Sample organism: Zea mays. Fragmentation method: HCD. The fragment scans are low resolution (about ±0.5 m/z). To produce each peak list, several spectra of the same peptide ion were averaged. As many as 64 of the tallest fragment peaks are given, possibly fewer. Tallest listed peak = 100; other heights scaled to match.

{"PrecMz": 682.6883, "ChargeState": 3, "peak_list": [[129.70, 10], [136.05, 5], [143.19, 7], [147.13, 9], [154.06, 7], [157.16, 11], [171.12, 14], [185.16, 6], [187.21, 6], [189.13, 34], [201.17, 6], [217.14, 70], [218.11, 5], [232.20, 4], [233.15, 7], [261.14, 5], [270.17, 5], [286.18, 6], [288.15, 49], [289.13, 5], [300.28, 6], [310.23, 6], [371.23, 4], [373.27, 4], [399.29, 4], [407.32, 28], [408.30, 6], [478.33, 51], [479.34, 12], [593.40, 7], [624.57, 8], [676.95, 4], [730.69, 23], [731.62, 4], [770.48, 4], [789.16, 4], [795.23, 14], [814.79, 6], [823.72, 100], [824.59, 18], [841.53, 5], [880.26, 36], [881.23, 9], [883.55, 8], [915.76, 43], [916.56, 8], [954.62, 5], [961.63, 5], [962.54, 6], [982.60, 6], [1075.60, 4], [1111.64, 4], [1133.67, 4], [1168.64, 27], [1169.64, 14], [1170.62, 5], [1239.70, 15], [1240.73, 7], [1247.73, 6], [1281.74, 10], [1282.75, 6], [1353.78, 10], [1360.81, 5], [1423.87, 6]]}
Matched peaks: 136.05 -> immonium Y | 147.13 -> y1 | 189.13 -> a2 | 217.14 -> b2 | 270.17 -> b3-H2O | 288.15 -> b3 | 310.23 -> y2 | 407.32 -> y3 | 408.30 -> y3 13C | 478.33 -> y4 | 479.34 -> y4 13C | 593.40 -> y5 | 624.57 -> y11++ | 730.69 -> y13++ | 795.23 -> y14++ | 823.72 -> y15++ | 880.26 -> y16++ | 915.76 -> y17++ | 961.63 -> y8 | 1133.67 -> y10 | 1247.73 -> y11 | 1360.81 -> y12
Likeliest peptide: SEALGEVLNGDRLVDAPYK - very high
Modified residues: none | Molecular formula: C89H144N24O31 | Calculated monoisotopic mass: 2045.0429 Da | Matched intensity: 63% | Backbone bonds with an ion: 14 of 18 | Order taken from the database: S1-E2, G10-D11, R12-V14